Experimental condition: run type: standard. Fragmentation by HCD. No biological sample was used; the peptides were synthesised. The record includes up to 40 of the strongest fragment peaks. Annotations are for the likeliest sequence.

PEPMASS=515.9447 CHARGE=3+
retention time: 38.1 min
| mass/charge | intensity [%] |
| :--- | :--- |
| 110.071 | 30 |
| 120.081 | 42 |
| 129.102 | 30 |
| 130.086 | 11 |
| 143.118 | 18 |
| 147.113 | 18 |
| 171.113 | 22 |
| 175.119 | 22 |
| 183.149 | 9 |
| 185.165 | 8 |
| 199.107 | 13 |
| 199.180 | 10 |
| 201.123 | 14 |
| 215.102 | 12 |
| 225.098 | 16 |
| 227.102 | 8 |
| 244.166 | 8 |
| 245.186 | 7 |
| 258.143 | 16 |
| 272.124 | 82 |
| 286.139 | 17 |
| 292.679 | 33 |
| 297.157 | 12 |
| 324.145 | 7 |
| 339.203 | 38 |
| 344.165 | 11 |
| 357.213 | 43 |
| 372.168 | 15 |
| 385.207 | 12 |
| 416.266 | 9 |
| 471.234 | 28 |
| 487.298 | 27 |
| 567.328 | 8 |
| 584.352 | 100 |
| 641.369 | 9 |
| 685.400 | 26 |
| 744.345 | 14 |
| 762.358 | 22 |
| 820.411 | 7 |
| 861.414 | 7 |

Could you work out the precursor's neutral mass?
1544.812 Da, which is the difference m/z − 1.00728 multiplied by 3.

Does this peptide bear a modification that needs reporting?
Negative.

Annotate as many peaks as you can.
175.119 y1 +R, 416.266 y3 +QL, 487.298 y4 +A, 584.352 y5 +P, 292.679 y5^2, 685.400 y6 +T, 225.098 b2 +HS, 372.168 b3 +F, 471.234 b4 +V, 762.358 b7 +FSG, 567.328 y5-NH3, 744.345 b7-H2O, 171.113 internal-TP-CO, 199.107 internal-TP, 201.123 internal-VT, 258.143 internal-GVT, 297.157 internal-PAQ, 110.071 imm H, 120.081 imm F

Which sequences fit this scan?
HSFVFSGVTPAQLR - confident, 99%

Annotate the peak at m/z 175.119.
Identity of m/z 175.119: y1 - the last residue (R), charge 1+.

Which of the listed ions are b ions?
b2, b3, b4 and b7.